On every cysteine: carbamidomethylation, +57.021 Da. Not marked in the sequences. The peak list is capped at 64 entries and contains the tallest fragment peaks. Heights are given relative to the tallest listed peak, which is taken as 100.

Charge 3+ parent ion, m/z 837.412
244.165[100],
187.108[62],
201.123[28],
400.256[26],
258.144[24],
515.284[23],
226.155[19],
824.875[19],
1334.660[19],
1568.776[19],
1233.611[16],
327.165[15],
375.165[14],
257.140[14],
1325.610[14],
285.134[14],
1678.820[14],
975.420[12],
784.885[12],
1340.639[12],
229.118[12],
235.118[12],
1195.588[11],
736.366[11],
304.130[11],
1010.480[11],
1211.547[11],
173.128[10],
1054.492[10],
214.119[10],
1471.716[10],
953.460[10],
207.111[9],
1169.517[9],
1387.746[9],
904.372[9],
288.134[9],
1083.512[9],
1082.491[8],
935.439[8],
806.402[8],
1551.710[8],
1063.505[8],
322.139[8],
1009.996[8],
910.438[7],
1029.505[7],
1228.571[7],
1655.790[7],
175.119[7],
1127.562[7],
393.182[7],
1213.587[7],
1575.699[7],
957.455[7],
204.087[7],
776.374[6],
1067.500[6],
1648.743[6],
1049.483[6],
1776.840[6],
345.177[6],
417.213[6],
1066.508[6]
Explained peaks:
244.165 → y2 +PK
400.256 → y4 +GV
515.284 → y5 +N(deam)
806.402 → y7 +YQ
935.439 → y8 +E
1063.505 → y9 +Q
1233.611 → y11 +GI
1471.716 → y13 +HT
736.366 → y13^2
1568.776 → y14 +P
784.885 → y14^2
1655.790 → y15 +S
1009.996 → y18^2 +SIY
1083.512 → y19^2 +F
187.108 → b2 +SV
258.144 → b3 +A
345.177 → b4 +S
226.155 → y2-H2O
776.374 → y14-NH3^2
327.165 → b4-H2O
173.128 → int(SI-CO)
201.123 → int(SI)
235.118 → int(PH)
304.130 → int(SFS-H2O)
322.139 → int(SFS)
Peptide matches:
1. SVASFSIYSPHTGIQEYQN(deam)GVPK (prob. 99%)
Formula: C113H168N28O37
Calculated mass: 2509.2125 Da
Share of listed intensity explained: 55%
Backbone bonds with an ion: 14 of 22
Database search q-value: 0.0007
Observed mass: 2509.214 Da

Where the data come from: The sample material stems from Ovis aries. Conditions of this sample: strain: hair sheep. Proteins were cut into peptides with trypsin. What were the spectra measured on? Q Exactive Plus.